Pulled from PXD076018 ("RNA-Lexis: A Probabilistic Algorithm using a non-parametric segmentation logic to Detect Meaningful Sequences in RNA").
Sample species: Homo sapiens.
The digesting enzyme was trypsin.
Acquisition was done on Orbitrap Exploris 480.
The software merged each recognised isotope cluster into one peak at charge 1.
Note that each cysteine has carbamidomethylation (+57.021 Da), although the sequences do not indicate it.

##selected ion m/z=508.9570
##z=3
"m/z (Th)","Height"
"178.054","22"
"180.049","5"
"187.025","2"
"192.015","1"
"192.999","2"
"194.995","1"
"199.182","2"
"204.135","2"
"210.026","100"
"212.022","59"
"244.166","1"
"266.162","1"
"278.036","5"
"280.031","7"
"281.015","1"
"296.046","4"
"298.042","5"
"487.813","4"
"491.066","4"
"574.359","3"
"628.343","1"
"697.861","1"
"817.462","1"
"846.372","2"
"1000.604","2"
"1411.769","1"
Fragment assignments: 204.135 (y2); 574.359 (y6); 628.343 (y12++)
Rank 1: [Carbamyl]-LLMHGKEVGSIIGK - doubtful; else LLMHGK[Carbamyl]EVGSIIGK - doubtful
The site of the modification is ambiguous.
Observed mass: 1523.849 Da